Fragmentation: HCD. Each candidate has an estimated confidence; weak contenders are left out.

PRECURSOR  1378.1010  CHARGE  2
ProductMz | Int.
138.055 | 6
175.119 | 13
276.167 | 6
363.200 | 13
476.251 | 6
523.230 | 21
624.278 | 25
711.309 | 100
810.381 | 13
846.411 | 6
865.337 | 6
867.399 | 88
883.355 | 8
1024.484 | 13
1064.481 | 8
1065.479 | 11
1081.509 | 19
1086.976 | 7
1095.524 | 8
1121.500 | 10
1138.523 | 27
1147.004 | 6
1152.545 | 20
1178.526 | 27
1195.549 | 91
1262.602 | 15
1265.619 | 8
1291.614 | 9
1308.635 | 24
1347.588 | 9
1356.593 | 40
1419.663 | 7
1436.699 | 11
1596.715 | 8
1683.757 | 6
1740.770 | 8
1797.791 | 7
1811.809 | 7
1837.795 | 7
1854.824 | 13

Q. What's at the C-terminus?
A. Arginine, R.

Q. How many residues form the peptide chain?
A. 29 residues in total.

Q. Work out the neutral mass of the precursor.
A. 2754.187 Da, i.e. (m/z − 1.00728) × 2.

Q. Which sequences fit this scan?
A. SSSASYGGGFGGGSC[Carbamidomethyl]QLGGGR[Deamidated]GVSTC[Carbamidomethyl]STR
Est. probability: 99%

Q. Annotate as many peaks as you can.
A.
* 175.119 = y1
* 276.167 = y2
* 363.200 = y3
* 523.230 = y4
* 624.278 = y5
* 711.309 = y6
* 810.381 = y7
* 867.399 = y8
* 883.355 = b10-H2O
* 1024.484 = y9
* 1064.481 = y10-NH3
* 1081.509 = y10
* 1086.976 = y23²⁺
* 1121.500 = y11-NH3
* 1138.523 = y11
* 1178.526 = y12-NH3
* 1195.549 = y12
* 1291.614 = y13-NH3
* 1308.635 = y13
* 1419.663 = y14-NH3
* 1436.699 = y14
* 1596.715 = y15
* 1683.757 = y16
* 1740.770 = y17
* 1797.791 = y18
* 1837.795 = y19-NH3
* 1854.824 = y19

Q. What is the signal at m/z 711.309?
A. That peak, m/z 711.309, is y6: the last 6 residues (STCSTR), charge 1+.

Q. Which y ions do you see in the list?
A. y1, y2, y3, y4, y5, y6, y7, y8, y9, y10, y11, y12, y13, y14, y15, y16, y17, y18, y19 and y23.